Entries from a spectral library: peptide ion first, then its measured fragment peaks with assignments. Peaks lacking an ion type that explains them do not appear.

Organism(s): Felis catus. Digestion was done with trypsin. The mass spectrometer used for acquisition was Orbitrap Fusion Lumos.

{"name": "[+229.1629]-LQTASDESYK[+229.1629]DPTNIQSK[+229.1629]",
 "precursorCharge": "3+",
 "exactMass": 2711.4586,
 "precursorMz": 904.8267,
 "msms": [[230.1690, 38.8, "intact tag"], [315.2578, 6.9, "a1"], [343.2528, 16.7, "b1"], [376.2748, 7.3, "y1"], [463.3056, 11.6, "y2"], [471.3114, 14.2, "b2"], [572.3586, 5.5, "b3"], [591.3643, 15.9, "y3"], [643.3940, 4.6, "b4"], [704.4488, 5.6, "y4"], [791.4280, 10.5, "b10++"], [818.4908, 7.8, "y5"], [839.9326, 4.5, "b11-H2O++"], [845.4536, 20.9, "b6"], [848.9398, 100.0, "b11++"], [869.9875, 7.0, "y11++"], [898.8203, 11.2, "precursor-H2O+++"], [934.5095, 11.4, "y12++"], [974.4962, 6.5, "b7"], [1005.0117, 16.5, "b14++"], [1016.5898, 65.1, "y7"], [1035.5410, 5.6, "y14++"], [1121.5792, 8.5, "y16++"], [1131.6169, 9.9, "y8"], [1185.6066, 9.3, "y17++"], [1224.5906, 4.9, "b9"]]}
Certainty: 0.99

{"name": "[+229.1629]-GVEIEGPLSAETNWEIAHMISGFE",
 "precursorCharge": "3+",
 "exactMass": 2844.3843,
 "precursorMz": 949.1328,
 "msms": [[102.0545, 6.8, "immonium E"], [110.0708, 23.5, "immonium H"], [120.0803, 70.4, "immonium F"], [148.0598, 19.7, "y1"], [159.0911, 10.0, "immonium W"], [209.1025, 7.4, "int(AH)"], [292.1283, 8.7, "int(SGF)"], [295.1280, 23.0, "y2"], [340.1429, 13.2, "int(AHM)"], [386.2589, 8.1, "b2"], [439.1815, 8.2, "y4"], [453.2266, 7.2, "int(IAHM)"], [515.3015, 35.6, "b3"], [610.3737, 6.0, "b4-H2O"], [628.3849, 34.2, "b4"], [757.4273, 60.5, "b5"], [796.4376, 6.8, "b6-H2O"], [814.4481, 100.0, "b6"], [820.3638, 9.1, "y7"], [996.5886, 10.6, "a8"], [1024.5837, 26.2, "b8"], [1082.0452, 8.4, "b18++"], [1082.5471, 13.9, "b18++ iso1"], [1093.6044, 6.7, "b9-H2O"], [1111.6161, 13.8, "b9"], [1147.5670, 6.1, "b19++"], [1182.6527, 10.9, "b10"], [1311.6953, 11.7, "b11"], [1526.7867, 8.6, "b13"]]}
Certainty: 0.99

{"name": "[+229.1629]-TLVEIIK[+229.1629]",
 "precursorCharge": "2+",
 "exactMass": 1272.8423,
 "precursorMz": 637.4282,
 "msms": [[230.1684, 100.0, "intact tag"], [331.2147, 20.6, "b1"], [376.2727, 52.1, "y1"], [444.2999, 20.1, "b2"], [489.3556, 35.1, "y2"], [602.4390, 17.3, "y3"], [672.4068, 34.4, "b4"], [731.4784, 21.8, "y4"], [785.4904, 14.2, "b5"], [830.5465, 14.8, "y5"]]}
Certainty: 0.95